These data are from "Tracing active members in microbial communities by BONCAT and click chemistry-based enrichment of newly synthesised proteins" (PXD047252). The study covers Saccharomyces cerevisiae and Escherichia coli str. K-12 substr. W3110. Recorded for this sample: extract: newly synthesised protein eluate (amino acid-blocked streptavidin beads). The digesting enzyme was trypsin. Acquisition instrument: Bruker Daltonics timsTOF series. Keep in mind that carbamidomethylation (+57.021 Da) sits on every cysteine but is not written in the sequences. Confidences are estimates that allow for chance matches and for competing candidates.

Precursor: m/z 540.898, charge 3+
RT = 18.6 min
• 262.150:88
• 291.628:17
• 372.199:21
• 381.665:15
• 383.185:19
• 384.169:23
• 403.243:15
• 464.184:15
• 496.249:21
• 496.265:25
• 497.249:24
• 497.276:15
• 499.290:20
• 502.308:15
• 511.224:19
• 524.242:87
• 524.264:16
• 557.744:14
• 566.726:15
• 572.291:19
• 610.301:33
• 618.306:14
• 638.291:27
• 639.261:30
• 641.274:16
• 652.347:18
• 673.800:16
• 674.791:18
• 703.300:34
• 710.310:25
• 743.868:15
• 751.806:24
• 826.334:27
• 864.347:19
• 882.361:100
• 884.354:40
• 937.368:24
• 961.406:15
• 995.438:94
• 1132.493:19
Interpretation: TNGDTHLGGEDFDSR
Posterior probability: 99%
Elemental formula: C65H97N21O28; Monoisotopic mass: 1619.6812 Da; Explained intensity: 47%; Bonds covered: 8 of 14; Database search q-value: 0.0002; Neutral mass: 1619.672 Da
Peak assignments: y2 at 262.150; y4 at 524.242; y10-H2O++ at 557.744; y5 at 639.261; y12++ at 674.791; y13++ at 703.300; y14-NH3++ at 751.806; y8-H2O at 864.347; y8 at 882.361; y9 at 995.438; y10 at 1132.493